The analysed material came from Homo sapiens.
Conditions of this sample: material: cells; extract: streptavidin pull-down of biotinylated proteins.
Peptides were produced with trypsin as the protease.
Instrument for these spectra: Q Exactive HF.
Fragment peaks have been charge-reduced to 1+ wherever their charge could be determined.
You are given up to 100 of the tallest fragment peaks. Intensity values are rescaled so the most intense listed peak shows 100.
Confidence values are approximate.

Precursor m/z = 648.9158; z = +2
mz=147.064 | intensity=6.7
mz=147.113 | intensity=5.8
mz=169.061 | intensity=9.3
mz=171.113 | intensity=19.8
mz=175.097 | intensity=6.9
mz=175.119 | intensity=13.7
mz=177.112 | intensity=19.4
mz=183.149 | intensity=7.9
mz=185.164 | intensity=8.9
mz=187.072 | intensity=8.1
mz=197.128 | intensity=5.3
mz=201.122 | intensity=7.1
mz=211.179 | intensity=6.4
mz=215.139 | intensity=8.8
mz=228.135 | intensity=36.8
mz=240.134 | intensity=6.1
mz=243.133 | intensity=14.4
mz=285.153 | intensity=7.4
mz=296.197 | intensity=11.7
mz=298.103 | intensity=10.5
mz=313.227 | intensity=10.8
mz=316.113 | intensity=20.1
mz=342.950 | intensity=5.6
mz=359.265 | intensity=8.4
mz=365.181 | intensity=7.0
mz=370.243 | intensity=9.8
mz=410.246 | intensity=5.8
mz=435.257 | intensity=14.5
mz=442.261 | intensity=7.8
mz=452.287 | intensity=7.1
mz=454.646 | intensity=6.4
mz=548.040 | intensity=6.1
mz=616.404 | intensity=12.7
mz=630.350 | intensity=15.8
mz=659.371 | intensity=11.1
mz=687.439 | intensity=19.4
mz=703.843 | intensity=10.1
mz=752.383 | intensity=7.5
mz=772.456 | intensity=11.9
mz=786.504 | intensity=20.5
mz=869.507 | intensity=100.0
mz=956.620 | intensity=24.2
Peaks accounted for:
147.113 y1
359.265 y3
616.404 y6
687.439 y7
786.504 y8
956.620 y10
171.113 b2
228.135 b3
Matches:
1. GLGLGIVAGSLLVK, 99%
PTMs: none
Monoisotopic mass: 1295.8177 Da
Error: -0.5 ppm
Cleavages seen: 8 of 13
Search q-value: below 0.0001
Order not shown by the fragments: G1-L2, G5-I6, G9-L11, L12-V13